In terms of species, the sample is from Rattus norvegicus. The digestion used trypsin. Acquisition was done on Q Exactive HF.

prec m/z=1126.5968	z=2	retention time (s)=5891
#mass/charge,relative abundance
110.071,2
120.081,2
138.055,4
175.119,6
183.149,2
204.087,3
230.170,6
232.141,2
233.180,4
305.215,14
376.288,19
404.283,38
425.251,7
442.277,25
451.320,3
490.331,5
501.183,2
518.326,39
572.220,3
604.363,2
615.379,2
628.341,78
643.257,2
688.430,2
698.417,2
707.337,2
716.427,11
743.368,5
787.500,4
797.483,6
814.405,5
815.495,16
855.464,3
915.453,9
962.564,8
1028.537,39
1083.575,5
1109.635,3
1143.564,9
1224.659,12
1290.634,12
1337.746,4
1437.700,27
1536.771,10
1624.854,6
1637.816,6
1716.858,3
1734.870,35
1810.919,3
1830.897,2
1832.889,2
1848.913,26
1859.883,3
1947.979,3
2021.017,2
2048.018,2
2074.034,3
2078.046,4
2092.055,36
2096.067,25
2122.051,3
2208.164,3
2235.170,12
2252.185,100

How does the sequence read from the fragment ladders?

Precursor m/z = 1126.5968, charge = 2+, neutral mass = 2251.179 Da.

y series, C-terminal residue first, counted from water plus a proton (19.018):
y1 175.119: +156.101 = R
y2 232.141: +57.022 = G
y4 442.277: +210.136 = possibly L/I + P
y 628.341: +186.064 = possibly W, or A + D, or E + G
y 743.368: +115.027 = D
y 814.405: +71.037 = A
y 915.453: +101.048 = T
y 1028.537: +113.084 = L/I
y 1143.564: +115.027 = D
y 1290.634: +147.070 = F
y 1437.700: +147.066 = F
y 1536.771: +99.071 = V
y 1637.816: +101.045 = T
y 1734.870: +97.054 = P
y 1848.913: +114.043 = N
Interval from the last y ion to the full peptide (MH+): 403.27 = V with the terminal +304.21

b ladder as read from the N-terminus, with a proton (1.007) as the base:
b1 404.283: +403.276 = V with the terminal +304.21
b2 518.326: +114.043 = N
b3 615.379: +97.053 = P
b4 716.427: +101.048 = T
b5 815.495: +99.068 = V
b6 962.564: +147.069 = F
b7 1109.635: +147.071 = F
b8 1224.659: +115.024 = D
b9 1337.746: +113.087 = L/I
b 1624.854: +287.108 = possibly T + W
b 1810.919: +186.065 = possibly W, or A + D, or E + G

Partial sequence: [TMTpro]-VNPTVFFDLTAD[186.065 Da][210.136 Da]GR. L stands for leucine or isoleucine, which have the same mass.

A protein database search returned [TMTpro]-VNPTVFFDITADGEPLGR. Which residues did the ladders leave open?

Gap 186.065 -> GE (186.064)
Gap 210.136 -> PL (210.137)
Whole peptide: calculated 2251.181 Da, measured 2251.179.

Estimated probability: 99%
Fragment assignments: {"2252.185": "prec", "628.341": "y6", "1028.537": "y10", "518.326": "b2", "404.283": "b1", "1734.870": "y16", "1437.700": "y13", "1848.913": "y17", "442.277": "y4", "376.288": "a1", "815.495": "b5", "305.215": "cleaved tag", "1224.659": "b8", "1290.634": "y12", "716.427": "b4", "1536.771": "y14", "915.453": "y9", "1143.564": "y11", "962.564": "b6", "425.251": "y4-NH3", "797.483": "b5-H2O", "175.119": "y1", "1637.816": "y15", "1624.854": "b12", "490.331": "a2", "743.368": "y7", "814.405": "y8", "787.500": "a5", "1337.746": "b9", "1109.635": "b7", "1716.858": "y16-H2O", "1810.919": "b14", "698.417": "b4-H2O", "688.430": "a4", "707.337": "int PTVFFD", "1830.897": "y17-H2O", "615.379": "b3", "120.081": "imm(F)", "232.141": "y2"}